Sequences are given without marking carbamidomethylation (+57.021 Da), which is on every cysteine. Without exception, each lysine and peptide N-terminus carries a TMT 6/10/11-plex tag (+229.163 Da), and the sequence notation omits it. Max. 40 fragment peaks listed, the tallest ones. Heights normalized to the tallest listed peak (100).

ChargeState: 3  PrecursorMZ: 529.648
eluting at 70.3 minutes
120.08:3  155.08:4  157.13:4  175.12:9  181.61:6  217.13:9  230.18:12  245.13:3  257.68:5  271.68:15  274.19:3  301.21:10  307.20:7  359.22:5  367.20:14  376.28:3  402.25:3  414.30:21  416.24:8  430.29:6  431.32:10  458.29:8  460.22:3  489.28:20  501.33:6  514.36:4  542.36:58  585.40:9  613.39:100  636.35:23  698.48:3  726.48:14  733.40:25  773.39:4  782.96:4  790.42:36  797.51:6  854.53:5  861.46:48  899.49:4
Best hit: ALQAIAGPFSQVR
Confidence: secure
Calculated monoisotopic mass: 1585.9143 Da; Matched intensity: 62%; From protein: KHG/KDPG aldolase (eda, P0A957); Location: 145-157; Species: Escherichia coli; Neutral mass: 1585.922 Da
Assignments: 175.12 is y1 +R, 274.19 is y2 +V, 402.25 is y3 +Q, 489.28 is y4 +S, 636.35 is y5 +F, 733.40 is y6 +P, 367.20 is y6++, 790.42 is y7 +G, 861.46 is y8 +A, 613.39 is b4, 726.48 is b5 +I, 797.51 is b6 +A, 854.53 is b7 +G, 773.39 is y7-NH3, 155.08 is internal GP, 217.13 is internal PF-CO, 245.13 is internal PF, 460.22 is internal PFSQ, 120.08 is imm F

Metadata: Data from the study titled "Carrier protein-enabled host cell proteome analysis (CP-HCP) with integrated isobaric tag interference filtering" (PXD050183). The sample was taken from Escherichia coli. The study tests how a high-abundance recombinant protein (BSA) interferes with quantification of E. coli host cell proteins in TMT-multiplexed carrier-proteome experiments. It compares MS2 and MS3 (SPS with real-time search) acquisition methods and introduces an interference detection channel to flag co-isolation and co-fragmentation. Recorded for this sample: strain: DH5-alpha; material: cell lysate digest; medium: LB broth. Digestion of the proteins employed trypsin. These are HCD spectra acquired on Orbitrap Fusion.